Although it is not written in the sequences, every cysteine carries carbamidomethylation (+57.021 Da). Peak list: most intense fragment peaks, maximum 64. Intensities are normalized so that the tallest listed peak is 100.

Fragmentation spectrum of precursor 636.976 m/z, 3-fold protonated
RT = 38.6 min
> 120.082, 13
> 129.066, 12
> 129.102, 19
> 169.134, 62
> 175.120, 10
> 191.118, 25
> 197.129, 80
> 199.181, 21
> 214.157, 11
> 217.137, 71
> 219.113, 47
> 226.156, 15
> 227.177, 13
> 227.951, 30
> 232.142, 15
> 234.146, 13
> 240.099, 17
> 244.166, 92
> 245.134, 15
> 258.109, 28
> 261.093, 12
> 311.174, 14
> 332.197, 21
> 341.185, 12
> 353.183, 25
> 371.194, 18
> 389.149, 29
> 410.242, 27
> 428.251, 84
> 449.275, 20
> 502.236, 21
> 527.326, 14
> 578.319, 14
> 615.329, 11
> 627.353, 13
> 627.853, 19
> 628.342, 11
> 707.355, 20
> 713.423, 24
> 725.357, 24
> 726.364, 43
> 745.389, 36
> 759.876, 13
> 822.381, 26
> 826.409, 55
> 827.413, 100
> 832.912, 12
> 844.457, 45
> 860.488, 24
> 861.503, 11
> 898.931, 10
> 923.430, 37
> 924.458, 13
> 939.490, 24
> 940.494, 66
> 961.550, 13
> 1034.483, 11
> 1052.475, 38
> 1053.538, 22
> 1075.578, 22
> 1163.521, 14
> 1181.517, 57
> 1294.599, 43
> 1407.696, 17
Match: IMEQLLEETDEESKSK 0.99
Modifications: none
Molecular formula: C79H133N19O33S
Bonds covered: 11 of 15
From protein: Ermin (Ermn, G5BQP2)
Position in protein: 135-150
Precursor neutral mass: 1907.906 Da
Peak labels:
- y2, 234.146
- y4, 449.275
- y5, 578.319
- y6, 707.355
- y7, 822.381
- y8, 923.430
- y9, 1052.475
- y10, 1181.517
- y11, 1294.599
- y12, 1407.696
- y14++, 832.912
- b2, 245.134
- b4, 502.236
- b5, 615.329
- y1-H2O, 129.102
- y9-H2O, 1034.483
- y10-H2O, 1163.521
- y13-NH3++, 759.876
- a2, 217.137
- int. EQL-H2O, 353.183
- int. EQL, 371.194
- int. MEQ, 389.149

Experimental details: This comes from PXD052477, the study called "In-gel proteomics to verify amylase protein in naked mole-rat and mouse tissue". The study covers Mus musculus and Heterocephalus glaber. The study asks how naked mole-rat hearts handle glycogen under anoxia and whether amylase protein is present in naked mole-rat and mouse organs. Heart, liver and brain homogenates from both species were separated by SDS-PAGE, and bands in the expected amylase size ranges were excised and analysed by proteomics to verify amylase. Experimental condition: extract: in-gel tryptic digest. The peptides come from proteins digested with trypsin. The instrument in this experiment was Orbitrap Exploris 480; ions were fragmented by HCD.